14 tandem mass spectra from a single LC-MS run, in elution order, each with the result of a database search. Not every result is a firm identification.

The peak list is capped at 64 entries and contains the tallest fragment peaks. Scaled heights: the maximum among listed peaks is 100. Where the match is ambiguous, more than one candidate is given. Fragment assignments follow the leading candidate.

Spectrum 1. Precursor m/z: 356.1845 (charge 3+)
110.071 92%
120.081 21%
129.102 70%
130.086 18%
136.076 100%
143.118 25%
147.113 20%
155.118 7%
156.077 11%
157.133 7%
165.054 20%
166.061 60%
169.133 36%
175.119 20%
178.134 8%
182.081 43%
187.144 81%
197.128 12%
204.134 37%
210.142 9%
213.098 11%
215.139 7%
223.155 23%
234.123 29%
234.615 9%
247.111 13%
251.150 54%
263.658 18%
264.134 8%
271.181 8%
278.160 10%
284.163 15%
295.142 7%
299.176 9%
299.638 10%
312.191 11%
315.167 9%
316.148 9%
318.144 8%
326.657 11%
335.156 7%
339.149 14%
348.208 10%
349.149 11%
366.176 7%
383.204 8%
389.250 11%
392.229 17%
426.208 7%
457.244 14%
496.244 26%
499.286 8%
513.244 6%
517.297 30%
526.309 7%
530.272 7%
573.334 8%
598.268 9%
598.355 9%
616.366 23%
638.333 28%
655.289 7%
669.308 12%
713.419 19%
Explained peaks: -
Proposed peptide: not identified
Precursor neutral mass: 1065.532 Da

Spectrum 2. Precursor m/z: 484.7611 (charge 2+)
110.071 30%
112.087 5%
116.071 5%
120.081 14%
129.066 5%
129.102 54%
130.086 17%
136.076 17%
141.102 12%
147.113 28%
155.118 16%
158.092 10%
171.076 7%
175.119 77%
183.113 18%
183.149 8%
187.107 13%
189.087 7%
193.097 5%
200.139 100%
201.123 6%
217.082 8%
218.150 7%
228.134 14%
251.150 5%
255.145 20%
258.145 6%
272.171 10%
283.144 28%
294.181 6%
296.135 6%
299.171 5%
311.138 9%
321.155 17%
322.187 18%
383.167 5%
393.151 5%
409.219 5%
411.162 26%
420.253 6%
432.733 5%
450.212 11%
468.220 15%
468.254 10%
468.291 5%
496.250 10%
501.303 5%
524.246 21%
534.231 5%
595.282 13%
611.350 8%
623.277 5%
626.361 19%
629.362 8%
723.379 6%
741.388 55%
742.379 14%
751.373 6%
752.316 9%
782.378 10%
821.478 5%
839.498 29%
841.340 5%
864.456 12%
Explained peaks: a2 at 200.139 | y7 at 741.388 | y1-H2O at 129.102 | imm. H at 110.071 | y1 at 147.113 | DGTH internal at 411.162 | y6 at 626.361 | HIA internal at 322.187 | y1-NH3 at 130.086 | b2 at 228.134 | b6-NH3^2 at 311.138 | y2 at 218.150 | b7 at 751.373 | y7-H2O at 723.379 | y2-NH3 at 201.123 | GTH internal at 296.135 | GTHI internal at 409.219 | y4 at 468.291
Proposed peptide: NIDGTHIAK (confident, 99%)
Share of listed intensity explained: 43% | Precursor neutral mass: 967.508 Da

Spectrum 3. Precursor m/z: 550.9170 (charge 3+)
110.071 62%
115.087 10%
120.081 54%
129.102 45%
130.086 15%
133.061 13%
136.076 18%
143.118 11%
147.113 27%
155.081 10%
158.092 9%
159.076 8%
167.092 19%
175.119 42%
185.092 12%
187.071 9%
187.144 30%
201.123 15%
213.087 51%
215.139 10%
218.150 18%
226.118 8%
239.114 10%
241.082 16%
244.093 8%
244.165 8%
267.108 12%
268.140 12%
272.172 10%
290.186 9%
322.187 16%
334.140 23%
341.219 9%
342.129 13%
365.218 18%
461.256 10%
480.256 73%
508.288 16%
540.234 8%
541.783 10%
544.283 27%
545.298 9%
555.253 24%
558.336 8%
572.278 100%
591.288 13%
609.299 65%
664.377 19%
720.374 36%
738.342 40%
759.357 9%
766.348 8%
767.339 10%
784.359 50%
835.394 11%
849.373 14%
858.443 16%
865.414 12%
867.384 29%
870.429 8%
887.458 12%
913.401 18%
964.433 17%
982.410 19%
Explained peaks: b5 at 572.278 | y4 at 480.256 | y5 at 609.299 | imm. F at 120.081 | PD internal at 213.087 | b7 at 784.359 | y1 at 175.119 | y6 at 738.342 | y7 at 867.384 | a5 at 544.283 | b5-NH3 at 555.253 | y8 at 982.410 | b8 at 913.401 | y2 at 322.187 | y7-H2O at 849.373 | EPD internal at 342.129 | y5-H2O at 591.288 | b2-NH3 at 268.140 | PD-CO internal at 185.092 | GE internal at 187.071 | y1-NH3 at 158.092 | y9^2 at 540.234 | TG internal at 159.076 | b7-H2O at 766.348
Proposed peptide: QRTGEPDEEEGTFR (confident, 99%)
Share of listed intensity explained: 53% | Precursor neutral mass: 1649.729 Da

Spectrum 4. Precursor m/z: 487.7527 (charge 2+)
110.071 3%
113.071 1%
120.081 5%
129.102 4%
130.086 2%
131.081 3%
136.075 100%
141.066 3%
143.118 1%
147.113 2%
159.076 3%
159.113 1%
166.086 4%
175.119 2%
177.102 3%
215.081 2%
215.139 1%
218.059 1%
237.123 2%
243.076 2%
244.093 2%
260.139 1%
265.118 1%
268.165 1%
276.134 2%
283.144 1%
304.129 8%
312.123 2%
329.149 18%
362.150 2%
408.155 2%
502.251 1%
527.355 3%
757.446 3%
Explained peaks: y1-H2O at 129.102 | y5 at 527.355 | y7 at 757.446 | y1 at 147.113 | y1-NH3 at 130.086 | b2 at 218.059
Proposed peptide: GC(+57.02)TEPLGLK (tentative, 55%)
Precursor neutral mass: 973.491 Da

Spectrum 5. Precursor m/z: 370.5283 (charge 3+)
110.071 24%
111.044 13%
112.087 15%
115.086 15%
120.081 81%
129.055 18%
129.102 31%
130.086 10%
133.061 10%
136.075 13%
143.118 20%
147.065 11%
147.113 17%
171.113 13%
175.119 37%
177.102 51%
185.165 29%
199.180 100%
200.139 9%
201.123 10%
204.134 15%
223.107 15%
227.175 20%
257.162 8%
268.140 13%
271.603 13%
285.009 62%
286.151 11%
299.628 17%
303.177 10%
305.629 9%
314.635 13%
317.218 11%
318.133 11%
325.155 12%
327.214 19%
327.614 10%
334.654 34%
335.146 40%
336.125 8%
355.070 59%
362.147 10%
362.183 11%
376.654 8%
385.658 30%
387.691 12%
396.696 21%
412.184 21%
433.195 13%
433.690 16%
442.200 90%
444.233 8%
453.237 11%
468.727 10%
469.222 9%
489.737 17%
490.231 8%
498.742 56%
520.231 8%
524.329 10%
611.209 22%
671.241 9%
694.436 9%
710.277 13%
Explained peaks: a2 at 199.180 | y7^2 at 442.200 | y8^2 at 498.742 | y1 at 175.119 | y6^2 at 385.658 | b2 at 227.175 | y8-H2O^2 at 489.737 | y7-NH3^2 at 433.690 | imm. R-NH3 at 112.087 | y7-H2O^2 at 433.195 | y2-NH3 at 286.151 | y2 at 303.177 | y5-NH3^2 at 327.614 | y5 at 671.241 | y6-H2O^2 at 376.654 | y5^2 at 336.125 | y4 at 520.231 | y8-NH3^2 at 490.231
Proposed peptide: LIIVEGC(+57.02)QR and a sodium ion in place of a proton (+21.982 Da), position not fixed by the fragments (fairly confident, 90%)
Precursor neutral mass: 1108.563 Da

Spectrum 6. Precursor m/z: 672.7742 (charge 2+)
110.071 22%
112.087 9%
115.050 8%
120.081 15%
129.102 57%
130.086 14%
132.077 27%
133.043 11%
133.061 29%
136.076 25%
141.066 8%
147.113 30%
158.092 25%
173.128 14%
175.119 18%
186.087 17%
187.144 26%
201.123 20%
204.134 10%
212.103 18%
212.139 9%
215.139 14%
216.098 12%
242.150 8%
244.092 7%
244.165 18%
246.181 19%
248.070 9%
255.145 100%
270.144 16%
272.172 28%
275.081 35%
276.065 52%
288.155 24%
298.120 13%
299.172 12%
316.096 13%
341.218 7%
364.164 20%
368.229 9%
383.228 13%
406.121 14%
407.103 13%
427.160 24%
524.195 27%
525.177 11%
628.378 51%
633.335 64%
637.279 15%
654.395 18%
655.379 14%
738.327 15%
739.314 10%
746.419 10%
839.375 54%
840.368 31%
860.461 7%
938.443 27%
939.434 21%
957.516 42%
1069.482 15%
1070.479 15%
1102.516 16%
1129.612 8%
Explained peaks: y1-H2O at 129.102 | y7 at 839.375 | b2 at 276.065 | y1 at 147.113 | y8 at 938.443 | y4 at 524.195 | y3 at 364.164 | y6 at 738.327 | y9 iso1 at 1070.479 | y9 at 1069.482 | y5 at 637.279 | y1-NH3 at 130.086 | b3 at 407.103 | imm. C(cam) at 133.043 | y2 at 204.134 | a2 at 248.070
Proposed peptide: N(+0.98)C(+57.02)MVTTLC(+57.02)C(+57.02)GK (confident, 98%)
Share of listed intensity explained: 28% | Precursor neutral mass: 1343.534 Da

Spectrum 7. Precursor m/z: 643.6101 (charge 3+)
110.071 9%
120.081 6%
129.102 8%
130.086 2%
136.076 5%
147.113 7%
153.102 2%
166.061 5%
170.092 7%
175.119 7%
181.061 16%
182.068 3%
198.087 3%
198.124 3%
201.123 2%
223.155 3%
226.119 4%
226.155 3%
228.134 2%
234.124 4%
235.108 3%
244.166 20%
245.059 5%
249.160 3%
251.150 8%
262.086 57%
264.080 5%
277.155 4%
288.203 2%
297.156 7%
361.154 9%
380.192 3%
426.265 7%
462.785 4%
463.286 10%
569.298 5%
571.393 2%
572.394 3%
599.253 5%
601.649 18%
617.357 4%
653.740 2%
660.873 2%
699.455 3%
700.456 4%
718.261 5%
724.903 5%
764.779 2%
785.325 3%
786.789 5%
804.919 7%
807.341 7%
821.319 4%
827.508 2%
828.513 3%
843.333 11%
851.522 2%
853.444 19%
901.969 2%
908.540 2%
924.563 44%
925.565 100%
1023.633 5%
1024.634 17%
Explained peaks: -
Proposed peptide: unidentified
Precursor neutral mass: 1927.808 Da

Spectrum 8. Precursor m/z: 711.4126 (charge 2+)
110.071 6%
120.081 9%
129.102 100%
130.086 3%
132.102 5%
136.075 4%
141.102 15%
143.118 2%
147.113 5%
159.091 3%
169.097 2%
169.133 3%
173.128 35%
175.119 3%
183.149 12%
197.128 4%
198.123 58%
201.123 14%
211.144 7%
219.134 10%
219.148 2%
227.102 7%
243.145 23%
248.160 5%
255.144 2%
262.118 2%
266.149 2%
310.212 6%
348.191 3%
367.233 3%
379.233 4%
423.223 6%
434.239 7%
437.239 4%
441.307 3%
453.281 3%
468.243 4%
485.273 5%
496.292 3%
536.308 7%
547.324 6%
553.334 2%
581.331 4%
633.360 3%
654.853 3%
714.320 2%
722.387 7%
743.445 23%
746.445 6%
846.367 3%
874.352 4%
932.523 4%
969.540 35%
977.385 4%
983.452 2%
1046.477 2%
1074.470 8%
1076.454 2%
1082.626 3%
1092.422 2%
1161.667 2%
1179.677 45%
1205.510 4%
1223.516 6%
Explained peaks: y1-H2O at 129.102 | y10 at 1179.677 | y8 at 969.540 | y6 at 743.445 | b2 at 243.145 | PEPVL internal at 536.308 | y3 at 434.239 | PEPVLW internal at 722.387 | y4 at 547.324 | PVL internal at 310.212 | PEPV internal at 423.223 | y2 at 248.160 | y1 at 147.113 | y8^2 at 485.273 | y10-H2O^2 at 581.331 | PLPE internal at 437.239 | y9 at 1082.626 | PLPEPV internal at 633.360 | imm. W at 159.091 | y1-NH3 at 130.086 | PVLW internal at 496.292 | b4 at 453.281 | y10-H2O at 1161.667
Proposed peptide: (+57.02)-GKPLPEPVLWTK (leaning, 65%); alternatively GK(+57.02)PLPEPVLWTK (doubtful, 10%)
Too few site-determining ions to place the modification firmly.
Precursor neutral mass: 1420.811 Da

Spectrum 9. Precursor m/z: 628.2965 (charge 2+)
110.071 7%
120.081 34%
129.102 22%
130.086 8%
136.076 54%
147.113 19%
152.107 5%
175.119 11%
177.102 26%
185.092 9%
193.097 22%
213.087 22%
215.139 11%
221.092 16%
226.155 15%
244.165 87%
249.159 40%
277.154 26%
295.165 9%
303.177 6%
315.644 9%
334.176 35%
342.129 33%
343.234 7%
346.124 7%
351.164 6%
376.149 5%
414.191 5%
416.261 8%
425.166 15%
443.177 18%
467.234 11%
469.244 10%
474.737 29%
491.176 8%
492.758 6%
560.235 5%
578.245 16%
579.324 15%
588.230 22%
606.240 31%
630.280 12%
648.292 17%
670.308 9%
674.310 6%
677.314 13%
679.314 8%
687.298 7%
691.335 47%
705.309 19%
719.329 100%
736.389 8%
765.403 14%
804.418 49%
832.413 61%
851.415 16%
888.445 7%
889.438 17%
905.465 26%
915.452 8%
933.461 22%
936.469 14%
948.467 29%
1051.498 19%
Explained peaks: imm. Y at 136.076 | imm. F at 120.081 | a2 at 177.102 | y8 at 1051.498 | y4 at 579.324 | y7 at 936.469 | y5 at 765.403 | y1 at 175.119 | y3 at 416.261 | y2 at 303.177
Proposed peptide: GFDGNWYLQR (fairly confident, 95%)
Share of listed intensity explained: 16% | Precursor neutral mass: 1254.578 Da

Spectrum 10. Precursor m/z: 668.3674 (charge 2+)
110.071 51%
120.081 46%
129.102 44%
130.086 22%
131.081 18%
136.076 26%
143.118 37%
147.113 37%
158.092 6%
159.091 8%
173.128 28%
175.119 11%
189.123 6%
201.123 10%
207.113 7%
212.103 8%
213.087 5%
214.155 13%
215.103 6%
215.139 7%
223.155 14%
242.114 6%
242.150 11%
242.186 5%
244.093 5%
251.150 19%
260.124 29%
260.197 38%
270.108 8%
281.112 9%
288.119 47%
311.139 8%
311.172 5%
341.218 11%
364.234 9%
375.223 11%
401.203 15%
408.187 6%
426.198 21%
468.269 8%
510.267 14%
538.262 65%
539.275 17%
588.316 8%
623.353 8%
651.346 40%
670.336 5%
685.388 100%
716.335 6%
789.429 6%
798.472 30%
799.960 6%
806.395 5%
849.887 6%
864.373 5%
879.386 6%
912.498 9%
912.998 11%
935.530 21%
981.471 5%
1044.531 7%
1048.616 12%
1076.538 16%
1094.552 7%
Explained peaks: y6 at 685.388 | b4 at 538.262 | imm. H at 110.071 | b2 at 288.119 | y1-H2O at 129.102 | b5 at 651.346 | y2 at 260.197 | y1 at 147.113 | y7 at 798.472 | a2 at 260.124 | y1-NH3 at 130.086 | y8 at 935.530 | PNVD internal at 426.198 | LH internal at 251.150 | a1 at 131.081 | b9 at 1076.538 | b3 at 401.203 | a4 at 510.267 | LH-CO internal at 223.155 | y9 at 1048.616 | y3 at 375.223 | LHI internal at 364.234 | PN internal at 212.103 | y8^2 at 468.269 | b2-H2O at 270.108 | a5 at 623.353 | VD internal at 215.103 | y2-H2O at 242.186 | PNV internal at 311.172
Proposed peptide: (+57.02)-TELHIPNVDLK (leaning, 70%)
Precursor neutral mass: 1334.720 Da

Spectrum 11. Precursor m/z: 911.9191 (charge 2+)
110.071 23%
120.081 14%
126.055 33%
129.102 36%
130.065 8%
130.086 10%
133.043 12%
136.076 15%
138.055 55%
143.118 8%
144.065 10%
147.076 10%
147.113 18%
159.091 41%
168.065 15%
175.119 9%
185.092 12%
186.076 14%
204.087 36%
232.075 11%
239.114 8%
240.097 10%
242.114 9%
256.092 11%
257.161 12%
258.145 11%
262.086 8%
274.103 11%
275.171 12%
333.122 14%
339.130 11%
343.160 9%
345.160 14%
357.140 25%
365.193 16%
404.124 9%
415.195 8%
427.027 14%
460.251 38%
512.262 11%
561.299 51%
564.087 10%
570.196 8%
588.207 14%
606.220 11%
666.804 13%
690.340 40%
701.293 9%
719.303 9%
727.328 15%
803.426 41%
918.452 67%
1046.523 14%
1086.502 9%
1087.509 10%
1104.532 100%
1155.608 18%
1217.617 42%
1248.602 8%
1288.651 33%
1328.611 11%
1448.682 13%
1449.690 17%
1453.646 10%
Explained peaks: y9 at 1104.532 | y8 at 918.452 | y5 at 561.299 | y10 at 1217.617 | imm. W at 159.091 | y7 at 803.426 | y6 at 690.340 | y4 at 460.251 | y1-H2O at 129.102 | y11 at 1288.651 | b4-H2O at 357.140 | y1 at 147.113 | y12 iso1 at 1449.690 | TC(+57.02)A internal at 333.122 | C(+57.02)AL internal at 345.160 | b6-H2O at 588.207 | y12 at 1448.682 | y2-H2O at 257.161 | y2 at 275.171 | imm. C(cam) at 133.043 | b6 at 606.220 | b3 at 274.103 | b3-H2O at 256.092 | y2-NH3 at 258.145 | C(+57.02)A internal at 232.075 | y9-NH3 at 1087.509 | y1-NH3 at 130.086 | b7-H2O at 701.293 | b7 at 719.303 | LWD internal at 415.195 | TC(+57.02) internal at 262.086
Proposed peptide: GDTTC(+57.02)ALWDIETGQQK (confident, 99%)
Share of listed intensity explained: 61% | Precursor neutral mass: 1821.824 Da

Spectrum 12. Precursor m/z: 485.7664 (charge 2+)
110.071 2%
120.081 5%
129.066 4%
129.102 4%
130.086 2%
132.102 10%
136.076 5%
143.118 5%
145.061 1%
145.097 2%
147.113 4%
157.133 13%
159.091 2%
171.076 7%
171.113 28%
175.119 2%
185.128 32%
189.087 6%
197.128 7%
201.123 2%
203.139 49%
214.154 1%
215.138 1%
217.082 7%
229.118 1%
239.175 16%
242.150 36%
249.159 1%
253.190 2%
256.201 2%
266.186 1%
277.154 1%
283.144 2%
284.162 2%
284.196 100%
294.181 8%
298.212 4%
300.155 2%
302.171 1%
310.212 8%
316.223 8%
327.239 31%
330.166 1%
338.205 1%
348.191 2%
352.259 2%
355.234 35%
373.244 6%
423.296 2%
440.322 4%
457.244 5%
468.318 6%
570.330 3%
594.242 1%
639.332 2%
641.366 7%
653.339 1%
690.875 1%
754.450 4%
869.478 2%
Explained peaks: y2 at 294.181 | b2 at 217.082 | y5 at 641.366 | a2 at 189.087 | imm. Y at 136.076 | y3 at 457.244 | imm. F at 120.081 | y6 at 754.450 | y1 at 147.113 | y1-H2O at 129.102 | y4 at 570.330 | y1-NH3 at 130.086 | y7 at 869.478 | b3 at 330.166 | y2-NH3 at 277.154 | a3 at 302.171
Proposed peptide: TDLALYFK (fairly confident, 90%)
Share of listed intensity explained: 13% | Precursor neutral mass: 969.518 Da

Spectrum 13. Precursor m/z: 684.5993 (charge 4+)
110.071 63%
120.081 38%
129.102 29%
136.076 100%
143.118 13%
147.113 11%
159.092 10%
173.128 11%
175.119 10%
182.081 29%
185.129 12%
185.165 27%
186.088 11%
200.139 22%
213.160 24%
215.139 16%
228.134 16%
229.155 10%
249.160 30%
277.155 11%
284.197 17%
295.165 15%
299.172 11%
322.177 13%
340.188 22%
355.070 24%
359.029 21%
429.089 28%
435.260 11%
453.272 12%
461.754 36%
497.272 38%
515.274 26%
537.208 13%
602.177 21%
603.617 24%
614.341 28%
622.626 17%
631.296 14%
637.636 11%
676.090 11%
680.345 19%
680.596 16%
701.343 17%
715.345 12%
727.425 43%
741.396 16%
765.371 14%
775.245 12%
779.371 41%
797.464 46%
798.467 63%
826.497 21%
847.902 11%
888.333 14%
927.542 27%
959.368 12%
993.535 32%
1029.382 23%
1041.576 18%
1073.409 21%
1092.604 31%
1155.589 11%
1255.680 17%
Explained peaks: imm. H at 110.071 | y6 at 727.425 | b16^2 at 779.371 | y21-H2O^2 at 1092.604 | y5 at 614.341 | y8 at 927.542 | y4 at 515.274 | b18^3 at 603.617 | y7 at 826.497 | precursor-NH3^4 at 680.345 | y9 at 1041.576 | precursor-NH3^4 iso1 at 680.596 | GGL internal at 228.134 | b15^2 at 715.345 | b17^2 at 847.902 | GLQ internal at 299.172 | imm. W at 159.092 | y1 at 175.119
Proposed peptide: DGVSHLIQSGGLGGLQHNTVLVGWPR with a potassium ion in place of a proton (+37.956 Da); the site is not settled (tentative, 40%)
Precursor neutral mass: 2734.368 Da

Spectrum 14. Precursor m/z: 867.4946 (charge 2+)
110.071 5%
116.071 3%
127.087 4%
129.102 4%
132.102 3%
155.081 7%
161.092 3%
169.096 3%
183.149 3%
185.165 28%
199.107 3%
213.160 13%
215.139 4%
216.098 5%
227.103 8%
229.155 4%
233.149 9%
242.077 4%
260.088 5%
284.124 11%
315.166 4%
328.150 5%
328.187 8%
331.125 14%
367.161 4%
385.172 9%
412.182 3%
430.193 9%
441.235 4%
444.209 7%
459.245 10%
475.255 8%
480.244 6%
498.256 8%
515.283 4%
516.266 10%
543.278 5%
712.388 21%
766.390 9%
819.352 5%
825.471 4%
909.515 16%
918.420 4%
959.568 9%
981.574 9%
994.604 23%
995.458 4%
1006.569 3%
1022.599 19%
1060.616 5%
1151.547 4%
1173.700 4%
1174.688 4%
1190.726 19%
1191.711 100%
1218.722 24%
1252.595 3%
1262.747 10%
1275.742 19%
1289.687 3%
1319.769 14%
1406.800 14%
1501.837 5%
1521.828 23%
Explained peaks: y11 at 1191.711 | a2 at 185.165 | b12 at 1218.722 | y15 at 1521.828 | a10 at 994.604 | y7 at 712.388 | b13 at 1275.742 | a12 at 1190.726 | b10 at 1022.599 | b9 at 909.515 | DSGA internal at 331.125 | y14 at 1406.800 | y13 at 1319.769 | b2 at 213.160 | GPE internal at 284.124 | y5 at 516.266 | y12 at 1262.747 | y4 at 459.245 | y2 at 233.149 | y9 at 981.574 | GPET internal at 385.172 | PE internal at 227.103 | b3 at 328.187 | y5-H2O at 498.256 | GP internal at 155.081 | PVGPE internal at 480.244 | b15 at 1501.837 | b6 at 543.278 | SGA internal at 216.098 | DSG internal at 260.088 | PET internal at 328.150 | y11-H2O at 1173.700 | a6 at 515.283 | GP-CO internal at 127.087 | y11-NH3 at 1174.688 | y2-H2O at 215.139 | y4-H2O at 441.235 | DSG-H2O internal at 242.077 | y8 at 825.471 | PE-CO internal at 199.107 | AP internal at 169.096 | y1 at 132.102
Proposed peptide: VLDSGAPIRIPVGPETL (confident, 99%)
Share of listed intensity explained: 83% | Precursor neutral mass: 1732.975 Da

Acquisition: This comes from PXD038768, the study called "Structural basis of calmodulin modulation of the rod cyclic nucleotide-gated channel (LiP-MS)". Organism: Bos taurus. Limited proteolysis coupled to mass spectrometry (LiP-MS) was used to map structural changes in the rod cyclic nucleotide-gated channel when it binds calmodulin, directly in native bovine rod outer segment membranes. Membrane suspensions were incubated with increasing amounts of calmodulin (0-3 ug) and briefly digested with proteinase K (LiP), or mock-treated with water as trypsin-only controls, in quadruplicates. Experimental condition: material: rod outer segment membranes. Proteolysis was carried out with trypsin. Which instrument and fragmentation? Orbitrap Exploris 480 and HCD.